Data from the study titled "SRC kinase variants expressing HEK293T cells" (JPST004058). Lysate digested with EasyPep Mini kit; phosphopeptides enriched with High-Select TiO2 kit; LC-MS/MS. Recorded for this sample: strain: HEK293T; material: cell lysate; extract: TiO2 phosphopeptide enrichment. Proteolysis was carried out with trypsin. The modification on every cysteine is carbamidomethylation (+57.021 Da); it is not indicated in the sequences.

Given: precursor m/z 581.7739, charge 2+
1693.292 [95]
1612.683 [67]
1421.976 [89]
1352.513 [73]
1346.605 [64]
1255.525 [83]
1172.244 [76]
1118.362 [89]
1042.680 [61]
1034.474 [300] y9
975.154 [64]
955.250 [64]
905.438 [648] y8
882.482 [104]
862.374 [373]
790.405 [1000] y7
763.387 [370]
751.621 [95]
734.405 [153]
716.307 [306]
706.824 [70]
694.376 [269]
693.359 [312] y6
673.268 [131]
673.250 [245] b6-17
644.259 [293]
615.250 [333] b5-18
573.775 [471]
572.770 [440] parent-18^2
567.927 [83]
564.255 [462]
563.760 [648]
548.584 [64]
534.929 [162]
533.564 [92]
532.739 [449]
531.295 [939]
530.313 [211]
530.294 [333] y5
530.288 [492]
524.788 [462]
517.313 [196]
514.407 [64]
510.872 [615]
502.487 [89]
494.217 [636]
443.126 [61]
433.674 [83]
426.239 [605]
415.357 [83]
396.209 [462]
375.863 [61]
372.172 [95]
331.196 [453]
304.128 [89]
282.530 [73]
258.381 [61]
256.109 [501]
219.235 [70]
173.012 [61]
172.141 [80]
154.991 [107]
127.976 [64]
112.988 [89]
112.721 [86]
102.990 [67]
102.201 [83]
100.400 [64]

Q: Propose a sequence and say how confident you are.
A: QEDPYGPQTK
Reliability: high